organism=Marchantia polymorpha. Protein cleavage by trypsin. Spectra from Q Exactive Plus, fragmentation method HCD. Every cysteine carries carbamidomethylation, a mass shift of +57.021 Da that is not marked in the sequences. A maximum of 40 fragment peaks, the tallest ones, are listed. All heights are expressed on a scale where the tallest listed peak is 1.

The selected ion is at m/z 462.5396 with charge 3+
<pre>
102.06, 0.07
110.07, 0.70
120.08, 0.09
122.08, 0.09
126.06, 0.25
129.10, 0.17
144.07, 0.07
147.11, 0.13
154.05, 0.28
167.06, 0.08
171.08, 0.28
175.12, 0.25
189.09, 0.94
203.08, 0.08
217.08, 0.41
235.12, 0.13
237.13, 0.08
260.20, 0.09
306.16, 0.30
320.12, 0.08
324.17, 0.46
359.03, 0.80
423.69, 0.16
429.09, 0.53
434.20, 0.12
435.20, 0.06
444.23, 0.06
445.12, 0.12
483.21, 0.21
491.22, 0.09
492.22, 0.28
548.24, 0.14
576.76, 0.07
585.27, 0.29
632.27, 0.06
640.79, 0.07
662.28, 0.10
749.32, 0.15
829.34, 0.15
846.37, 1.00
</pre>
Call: SESVHPSNGGGSDR (prob. 99%)
Mods: none
Calculated monoisotopic mass: 1384.5967 Da
Precursor error: +0.2 ppm
Intensity explained: 65%
Bonds covered: 9 of 13
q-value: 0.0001
Measured neutral mass: 1384.597 Da
Residues whose order the peaks leave open: S1-E2, S3-V4, G11-D13
Fragment annotation:
- E immonium, 102.06
- H immonium, 110.07
- y1, 175.12
- a2, 189.09
- b2, 217.08
- internal-HP, 235.12
- internal-VH, 237.13
- internal-SVH-H2O, 306.16
- internal-SVH, 324.17
- y9^2, 423.69
- y4, 434.20
- y10-H2O^2, 483.21
- y5, 491.22
- y10^2, 492.22
- y6, 548.24
- y12-NH3^2, 576.76
- y12^2, 585.27
- y13-H2O^2, 640.79
- y7, 662.28
- y8, 749.32
- y9-NH3, 829.34
- y9, 846.37